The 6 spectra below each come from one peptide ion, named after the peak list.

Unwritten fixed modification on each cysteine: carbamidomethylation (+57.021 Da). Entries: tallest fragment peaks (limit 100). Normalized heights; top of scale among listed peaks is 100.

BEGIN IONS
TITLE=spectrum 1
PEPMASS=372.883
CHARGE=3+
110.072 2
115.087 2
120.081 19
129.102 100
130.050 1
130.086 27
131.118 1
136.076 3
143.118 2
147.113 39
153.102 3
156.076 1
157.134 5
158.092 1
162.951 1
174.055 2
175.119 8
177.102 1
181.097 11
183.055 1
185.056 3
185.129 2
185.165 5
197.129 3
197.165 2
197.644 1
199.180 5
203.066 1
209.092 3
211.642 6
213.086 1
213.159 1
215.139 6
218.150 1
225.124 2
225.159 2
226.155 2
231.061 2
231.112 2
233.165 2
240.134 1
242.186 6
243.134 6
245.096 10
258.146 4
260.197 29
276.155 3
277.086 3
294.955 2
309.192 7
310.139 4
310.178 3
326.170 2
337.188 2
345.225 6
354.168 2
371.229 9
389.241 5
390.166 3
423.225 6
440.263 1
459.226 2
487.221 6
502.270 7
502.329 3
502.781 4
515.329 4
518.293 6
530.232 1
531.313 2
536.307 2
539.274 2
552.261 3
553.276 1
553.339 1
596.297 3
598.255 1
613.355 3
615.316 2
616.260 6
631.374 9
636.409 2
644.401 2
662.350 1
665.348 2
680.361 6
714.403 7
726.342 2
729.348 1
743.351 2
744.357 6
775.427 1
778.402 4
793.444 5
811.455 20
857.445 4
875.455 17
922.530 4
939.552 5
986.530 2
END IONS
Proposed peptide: LKPM[Oxidation]ELELK - high
PTMs: oxidation on M4
Calculated mass: 1115.6260 Da
Stretches of unproven order: L1-K2, M4-E5
Peak annotations: y1 +K = 147.113, y2 +L = 260.197, y3 +E = 389.241, y6 +M[Oxidation]EL = 778.402, y7 +P = 875.455, b2 +LK = 242.186, b5 +PM[Oxidation]E = 615.316, b7 +LE = 857.445, y1-H2O = 129.102, y1-NH3 = 130.086, y3-H2O = 371.229, y5-H2O = 613.355, y6-CH4SO = 714.403, y7-CH4SO = 811.455, y8-CH4SO = 939.552, y8-NH3 = 986.530, b2-NH3 = 225.159, b7-CH4SO = 793.444, int PM[Oxidation]EL = 487.221, int PM[Oxidation]ELEL = 729.348

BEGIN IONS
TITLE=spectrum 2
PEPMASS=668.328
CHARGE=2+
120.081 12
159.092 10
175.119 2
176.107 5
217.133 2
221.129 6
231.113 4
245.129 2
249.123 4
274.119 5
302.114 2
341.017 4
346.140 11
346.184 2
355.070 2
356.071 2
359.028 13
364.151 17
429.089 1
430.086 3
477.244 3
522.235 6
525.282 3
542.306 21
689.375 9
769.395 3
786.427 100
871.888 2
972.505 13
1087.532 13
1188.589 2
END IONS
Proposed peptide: FTDWPFPVGNR - high
PTMs: none
Calculated mass: 1334.6408 Da
Protein's organism: Trichoplusia ni
Stretches of unproven order: P7-V8, G9-N10
Peak annotations: y1 +R = 175.119, y3 +GN = 346.184, y5 +PV = 542.306, y6 +F = 689.375, y7 +P = 786.427, y8 +W = 972.505, y9 +D = 1087.532, y10 +T = 1188.589, b2 +FT = 249.123, b3 +D = 364.151, y5-NH3 = 525.282, y7-NH3 = 769.395, b2-H2O = 231.113, b3-H2O = 346.140, a2 = 221.129, int PF-CO = 217.133, int PF = 245.129, int DW-CO = 274.119, int DW = 302.114, Imm-F = 120.081, Imm-W = 159.092

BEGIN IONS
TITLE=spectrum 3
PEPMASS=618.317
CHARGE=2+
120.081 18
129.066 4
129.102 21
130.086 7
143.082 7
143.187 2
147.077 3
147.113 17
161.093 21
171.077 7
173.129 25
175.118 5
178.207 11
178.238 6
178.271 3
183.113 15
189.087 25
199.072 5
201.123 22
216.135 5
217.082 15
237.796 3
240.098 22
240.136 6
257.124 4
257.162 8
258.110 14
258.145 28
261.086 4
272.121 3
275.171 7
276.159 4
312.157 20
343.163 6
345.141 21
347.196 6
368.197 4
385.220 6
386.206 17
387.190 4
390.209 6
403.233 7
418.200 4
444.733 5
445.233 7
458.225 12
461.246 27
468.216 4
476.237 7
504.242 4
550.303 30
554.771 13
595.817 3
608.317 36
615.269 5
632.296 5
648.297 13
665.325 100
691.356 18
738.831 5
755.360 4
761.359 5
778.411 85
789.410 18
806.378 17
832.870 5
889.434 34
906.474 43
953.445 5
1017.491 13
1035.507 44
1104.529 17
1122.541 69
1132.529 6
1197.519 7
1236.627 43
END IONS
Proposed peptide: LSEQIDFQQK - high
PTMs: none
Calculated mass: 1234.6194 Da
Stretches of unproven order: none
Peak annotations: y1 +K = 147.113, y2 +Q = 275.171, y3 +Q = 403.233, y4 +F = 550.303, y5 +D = 665.325, y6 +I = 778.411, y7 +Q = 906.474, y8 +E = 1035.507, y9 +S = 1122.541, b2 +LS = 201.123, b4 +EQ = 458.225, y1-H2O = 129.102, y1-NH3 = 130.086, y2-H2O = 257.162, y2-NH3 = 258.145, y3-H2O = 385.220, y3-NH3 = 386.206, y5-NH3 = 648.297, y7-NH3 = 889.434, y7-H2O^2 = 444.733, y8-H2O = 1017.491, y9-H2O = 1104.529, b2-H2O = 183.113, b3-H2O = 312.157, a2 = 173.129, int SE-CO = 189.087, int SE-H2O = 199.072, int SE = 217.082, int EQ-H2O = 240.098, int QQ = 257.124, int EQ = 258.110, int SEQ = 345.141, int QIDF = 504.242, Imm-F = 120.081

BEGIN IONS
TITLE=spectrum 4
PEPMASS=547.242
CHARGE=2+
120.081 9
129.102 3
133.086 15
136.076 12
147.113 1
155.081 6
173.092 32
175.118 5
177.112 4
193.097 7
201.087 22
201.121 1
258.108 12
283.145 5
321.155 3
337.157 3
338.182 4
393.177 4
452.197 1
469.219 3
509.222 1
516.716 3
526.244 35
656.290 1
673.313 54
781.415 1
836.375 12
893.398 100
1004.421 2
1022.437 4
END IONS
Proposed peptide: AEGYFGMYR - high
PTMs: none
Calculated mass: 1092.4699 Da
Stretches of unproven order: none
Peak annotations: y1 +R = 175.118, y2 +Y = 338.182, y3 +M = 469.219, y4 +G = 526.244, y5 +F = 673.313, y5^2 = 337.157, y6 +Y = 836.375, y7 +G = 893.398, y8 +E = 1022.437, b2 +AE = 201.087, b3 +G = 258.108, y2-NH3 = 321.155, y3-NH3 = 452.197, y4-NH3 = 509.222, y5-NH3 = 656.290, y8-H2O = 1004.421, a2 = 173.092, Imm-F = 120.081, Imm-Y = 136.076

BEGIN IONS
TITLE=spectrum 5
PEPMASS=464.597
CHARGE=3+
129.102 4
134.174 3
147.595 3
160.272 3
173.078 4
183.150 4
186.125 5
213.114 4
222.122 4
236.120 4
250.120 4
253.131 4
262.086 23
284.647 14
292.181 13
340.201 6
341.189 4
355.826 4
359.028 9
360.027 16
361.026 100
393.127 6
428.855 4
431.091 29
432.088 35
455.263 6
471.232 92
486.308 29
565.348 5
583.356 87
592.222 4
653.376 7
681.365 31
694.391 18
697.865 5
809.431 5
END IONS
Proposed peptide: ERGQPLQPPGGKK - fairly high
PTMs: none
Calculated mass: 1390.7681 Da
Stretches of unproven order: E1-Q4, P9-K13
Peak annotations: y5 = 486.308, y6 +P = 583.356, y6^2 = 292.181, b4 = 471.232, b4^2 = 236.120, b5^2 +P = 284.647, b6 +L = 681.365, b6^2 = 341.189, b7 +Q = 809.431, y1-H2O = 129.102, y7-NH3 = 694.391, a6 = 653.376, int GK = 186.125, int PGGK = 340.201

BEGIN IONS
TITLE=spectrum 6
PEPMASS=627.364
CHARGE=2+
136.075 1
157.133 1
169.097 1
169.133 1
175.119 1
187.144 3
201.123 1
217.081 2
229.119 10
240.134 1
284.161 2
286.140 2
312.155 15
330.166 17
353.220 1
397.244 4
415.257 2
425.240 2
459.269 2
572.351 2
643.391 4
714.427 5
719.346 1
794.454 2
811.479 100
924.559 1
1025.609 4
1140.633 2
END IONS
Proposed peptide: IDTIPAALGNLR - high
PTMs: none
Calculated mass: 1252.7139 Da
Protein's organism: Trichoplusia ni
Stretches of unproven order: G9-L11
Peak annotations: y1 +R = 175.119, y4 +GNL = 459.269, y5 +L = 572.351, y6 +A = 643.391, y7 +A = 714.427, y8 +P = 811.479, y9 +I = 924.559, y10 +T = 1025.609, y11 +D = 1140.633, b2 +ID = 229.119, b3 +T = 330.166, y8-NH3 = 794.454, b3-H2O = 312.155, b4-H2O = 425.240, a2 = 201.123, int PA = 169.097, int DT = 217.081, int PAA = 240.134, int IPAA = 353.220

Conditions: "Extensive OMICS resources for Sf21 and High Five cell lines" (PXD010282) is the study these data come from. Species in the dataset: Spodoptera frugiperda and Trichoplusia ni. Protease used: trypsin. Fragments with a clear isotope pattern were recalculated as singly charged ions.